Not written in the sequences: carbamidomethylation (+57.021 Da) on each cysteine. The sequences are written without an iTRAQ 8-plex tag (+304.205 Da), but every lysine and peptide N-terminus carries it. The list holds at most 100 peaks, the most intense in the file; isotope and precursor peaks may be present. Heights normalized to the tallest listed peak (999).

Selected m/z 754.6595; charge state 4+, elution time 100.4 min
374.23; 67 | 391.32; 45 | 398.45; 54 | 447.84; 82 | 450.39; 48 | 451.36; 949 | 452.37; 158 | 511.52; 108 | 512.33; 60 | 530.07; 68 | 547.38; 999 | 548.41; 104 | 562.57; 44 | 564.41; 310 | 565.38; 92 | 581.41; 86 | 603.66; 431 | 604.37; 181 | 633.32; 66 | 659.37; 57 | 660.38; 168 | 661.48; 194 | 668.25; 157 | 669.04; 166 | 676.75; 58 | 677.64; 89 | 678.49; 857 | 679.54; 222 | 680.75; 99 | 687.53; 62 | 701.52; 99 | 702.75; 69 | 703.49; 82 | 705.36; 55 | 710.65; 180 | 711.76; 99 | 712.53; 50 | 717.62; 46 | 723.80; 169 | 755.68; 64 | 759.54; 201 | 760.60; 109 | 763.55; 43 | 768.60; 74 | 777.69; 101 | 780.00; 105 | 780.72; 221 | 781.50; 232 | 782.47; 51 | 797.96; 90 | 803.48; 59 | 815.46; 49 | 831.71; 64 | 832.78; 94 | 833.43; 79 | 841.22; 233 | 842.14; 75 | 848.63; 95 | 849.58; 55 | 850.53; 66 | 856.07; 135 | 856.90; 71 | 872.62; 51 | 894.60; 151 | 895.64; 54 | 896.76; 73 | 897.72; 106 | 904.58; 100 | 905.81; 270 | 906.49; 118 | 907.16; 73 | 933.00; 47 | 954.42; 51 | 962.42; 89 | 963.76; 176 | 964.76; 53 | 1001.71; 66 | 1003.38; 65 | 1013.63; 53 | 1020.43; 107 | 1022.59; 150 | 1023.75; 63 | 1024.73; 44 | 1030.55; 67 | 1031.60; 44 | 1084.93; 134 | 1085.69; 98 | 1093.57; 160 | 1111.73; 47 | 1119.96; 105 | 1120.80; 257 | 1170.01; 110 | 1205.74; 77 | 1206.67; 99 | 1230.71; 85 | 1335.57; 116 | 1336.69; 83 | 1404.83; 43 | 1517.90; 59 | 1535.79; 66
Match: M[+15.9949]ESILQALESIQM[+15.9949]DLEAVNIK (near certain)
Modified residues: oxidation on M1 and oxidation on M13
Calculated mass: 3014.6129 Da
Precursor mass error: -1.3 ppm
Explained intensity: 57%
Bond coverage: 17 of 20
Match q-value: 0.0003
Neutral mass: 3014.609 Da
Residues the ladder does not order: M1-E2, S10-I11, Q12-M13
Annotation: 451.36 y1, 564.41 y2, 678.49 y3, 777.69 y4, 848.63 y5, 1205.74 y8, 603.66 y8^2, 841.22 y12^2, 962.42 y14^2, 581.41 b2, 668.25 b3, 781.50 b4, 894.60 b5, 1022.59 b6, 1093.57 b7, 1206.67 b8, 1535.79 b11, 768.60 b11^2, 963.76 b14^2, 1020.43 b15^2, 1084.93 b16^2, 1119.96 b17^2, 1170.01 b18^2, 660.38 y3-H2O, 661.48 y3-NH3, 1404.83 b10-H2O, 1517.90 b11-H2O, 547.38 b7^2 or y2-NH3, 759.54 y4-H2O or b11-H2O^2, 905.81 y13^2 or b13^2, 565.38 y2 13C, 679.54 y3 13C, 782.47 b4 13C, 849.58 y5 13C, 895.64 b5 13C, 1023.75 b6 13C

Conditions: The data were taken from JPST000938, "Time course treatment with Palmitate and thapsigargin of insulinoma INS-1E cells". The sample originates from Rattus rattus. Rat INS-1E insulinoma cells were treated with palmitate or thapsigargin over a time course (0, 4, 16, 24 h) in biological duplicate, each set labelled with iTRAQ 8-plex. The study maps the beta-cell proteome response to lipotoxicity and ER stress. The digest was prepared with trypsin. The mass spectrometer used was LTQ Orbitrap Velos, with CID as the fragmentation method. Expect fragment mass errors of up to 0.5 m/z.